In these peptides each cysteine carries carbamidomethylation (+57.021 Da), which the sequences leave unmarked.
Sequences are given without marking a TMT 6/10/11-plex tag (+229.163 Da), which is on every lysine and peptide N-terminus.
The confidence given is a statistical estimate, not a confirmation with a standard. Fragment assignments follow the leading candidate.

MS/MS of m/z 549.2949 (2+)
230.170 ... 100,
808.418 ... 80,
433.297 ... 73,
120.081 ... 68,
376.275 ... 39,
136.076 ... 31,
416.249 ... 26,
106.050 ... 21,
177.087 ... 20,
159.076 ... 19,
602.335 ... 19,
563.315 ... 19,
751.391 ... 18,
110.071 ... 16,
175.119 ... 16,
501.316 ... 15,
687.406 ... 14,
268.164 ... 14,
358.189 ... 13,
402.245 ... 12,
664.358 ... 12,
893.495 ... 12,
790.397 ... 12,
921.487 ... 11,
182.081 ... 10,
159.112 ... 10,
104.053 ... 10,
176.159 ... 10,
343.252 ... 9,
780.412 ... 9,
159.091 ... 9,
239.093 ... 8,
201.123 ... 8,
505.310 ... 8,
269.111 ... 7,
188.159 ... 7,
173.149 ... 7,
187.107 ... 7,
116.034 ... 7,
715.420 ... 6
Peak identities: 106.050 -> y1 +S, 177.087 -> y2 +A, 416.249 -> b1 +W, 563.315 -> b2 +F, 664.358 -> b3 +T, 751.391 -> b4 +S, 808.418 -> b5 +G, 921.487 -> b6 +L, 159.076 -> y2-H2O, 790.397 -> b5-H2O, 120.081 -> imm. F, 159.091 -> imm. W, 230.170 -> intact tag
Assignment: WFTSGLAS (high)
Elemental formula: C49[13C]4H77N10[15N]O14; Error: -0.3 ppm; Matched intensity: 51%; Cleavages seen: 7 of 7; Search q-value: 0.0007; Precursor neutral mass: 1096.575 Da; Residues the ladder does not order: none

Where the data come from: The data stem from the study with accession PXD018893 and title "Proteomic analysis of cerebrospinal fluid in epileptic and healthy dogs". Organism: Canis lupus familiaris. Experimental condition: material: cerebrospinal fluid. Digestion protease: trypsin. Instrument used: Q Exactive Plus.